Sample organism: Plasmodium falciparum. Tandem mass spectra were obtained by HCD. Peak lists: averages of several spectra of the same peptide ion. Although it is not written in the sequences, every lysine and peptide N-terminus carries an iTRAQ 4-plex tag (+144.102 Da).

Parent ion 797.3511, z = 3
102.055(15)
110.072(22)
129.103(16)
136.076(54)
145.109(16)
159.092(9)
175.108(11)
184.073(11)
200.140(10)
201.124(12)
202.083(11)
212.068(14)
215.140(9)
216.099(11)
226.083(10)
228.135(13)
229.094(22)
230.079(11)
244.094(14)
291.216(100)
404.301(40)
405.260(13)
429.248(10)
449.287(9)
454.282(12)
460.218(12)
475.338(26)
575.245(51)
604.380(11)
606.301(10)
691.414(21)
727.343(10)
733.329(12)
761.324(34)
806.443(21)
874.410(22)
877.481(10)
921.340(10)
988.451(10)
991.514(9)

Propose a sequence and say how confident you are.
DAEDW(+15.99)LNNNS(+79.97)NADSEALK (confidence 99%)

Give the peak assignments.
102.055 [imm E], 145.109 [whole tag], 159.092 [imm W], 200.140 [internal-LN-28], 228.135 [internal-LN], 229.094 [internal-NN], 291.216 [y1], 404.301 [y2], 460.218 [b3], 475.338 [y3], 575.245 [b4], 604.380 [y4], 691.414 [y5], 806.443 [y6], 877.481 [y7], 991.514 [y8]

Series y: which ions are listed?
y1, y2, y3, y4, y5, y6, y7 and y8.

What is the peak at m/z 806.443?
m/z 806.443 is assigned as y6, that is, the last 6 residues (DSEALK), charge 1+.